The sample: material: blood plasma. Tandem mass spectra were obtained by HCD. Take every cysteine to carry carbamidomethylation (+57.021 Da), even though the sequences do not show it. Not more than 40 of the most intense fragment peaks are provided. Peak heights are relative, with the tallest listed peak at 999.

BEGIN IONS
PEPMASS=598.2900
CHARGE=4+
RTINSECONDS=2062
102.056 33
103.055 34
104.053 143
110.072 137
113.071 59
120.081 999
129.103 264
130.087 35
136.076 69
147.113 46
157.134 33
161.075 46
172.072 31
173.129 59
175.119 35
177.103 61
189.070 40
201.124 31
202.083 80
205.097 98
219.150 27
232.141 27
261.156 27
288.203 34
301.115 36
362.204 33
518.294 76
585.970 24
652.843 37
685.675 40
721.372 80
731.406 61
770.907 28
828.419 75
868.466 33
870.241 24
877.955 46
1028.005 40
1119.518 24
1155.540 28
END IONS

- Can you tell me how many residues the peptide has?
  Residues: 22.

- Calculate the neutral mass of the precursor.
  Mass (neutral) 2389.131 Da, computed as (m/z − 1.00728) × 4.

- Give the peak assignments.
  102.056: E immonium
104.053: M immonium
110.072: H immonium
120.081: F immonium
129.103: y1-H2O
130.087: y1-NH3
147.113: y1
161.075: int. GM-CO
172.072: int. GN
177.103: a2
189.070: int. GM
205.097: b2
261.156: y2
301.115: int. GNE
362.204: y3
652.843: y12(2+)
685.675: y19(3+)
721.372: y13(2+)
731.406: y7
770.907: y14(2+)
828.419: y15(2+)
868.466: y8
877.955: y16(2+)
1028.005: y19(2+)

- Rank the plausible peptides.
  FGMGNEVDVHAAFFHGQALTNK [99%]

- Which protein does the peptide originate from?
  Ceruloplasmin (CP, P00450), residues 286 to 307.

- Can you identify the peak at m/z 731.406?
  Ion: y7. m/z: 731.406. Corresponds to the last 7 residues (GQALTNK), charge 1+.

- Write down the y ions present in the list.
  y1, y2, y3, y7, y8, y12, y13, y14, y15, y16 and y19.

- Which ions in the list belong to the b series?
  b2.